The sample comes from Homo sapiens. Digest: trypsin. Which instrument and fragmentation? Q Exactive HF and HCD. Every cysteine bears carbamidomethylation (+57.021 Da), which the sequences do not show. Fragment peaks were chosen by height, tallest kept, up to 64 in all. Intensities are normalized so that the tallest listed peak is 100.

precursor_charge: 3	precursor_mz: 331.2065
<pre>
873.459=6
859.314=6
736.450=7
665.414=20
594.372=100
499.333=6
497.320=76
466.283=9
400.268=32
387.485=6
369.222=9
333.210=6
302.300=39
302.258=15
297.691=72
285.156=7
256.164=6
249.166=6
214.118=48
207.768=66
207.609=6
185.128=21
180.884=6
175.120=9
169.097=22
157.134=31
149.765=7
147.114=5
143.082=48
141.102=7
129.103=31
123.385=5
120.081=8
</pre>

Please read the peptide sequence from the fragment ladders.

For precursor m/z 331.2065 and charge 3+: neutral mass 990.598 Da.

The y ions, taken from the C-terminus, build up from water plus a proton (19.018):
y1 147.114: +128.096 = K
y3 400.268: +253.154 = possibly P + R (order not shown)
y4 497.320: +97.052 = P
y5 594.372: +97.052 = P
y6 665.414: +71.042 = A
y7 736.450: +71.036 = A
Spacing between the final y ion and MH+: 255.15 = possibly R + V (order not shown)

From the N-terminus, the b series, with one proton (1.007) as its origin:
b2 185.128: +184.121 = possibly A + L/I (order not shown)
b3 256.164: +71.036 = A

Partial sequence: [184.121]AAAPP[253.154]K.

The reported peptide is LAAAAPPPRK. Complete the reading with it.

Gap 184.121 -> LA (184.121)
Gap 253.154 -> PR (253.154)
The peptide's calculated mass is 990.597 Da.

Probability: 99%
Peak annotations: 147.11 is y1, 400.27 is y3, 497.32 is y4, 249.17 is y4^2, 594.37 is y5, 297.69 is y5^2, 665.41 is y6, 333.21 is y6^2, 736.45 is y7, 185.13 is b2, 256.16 is b3, 129.10 is y1-H2O, 157.13 is a2, 141.10 is int(AP-CO), 143.08 is int(AA), 169.10 is int(AP), 214.12 is int(AAA), 285.16 is int(AAAA)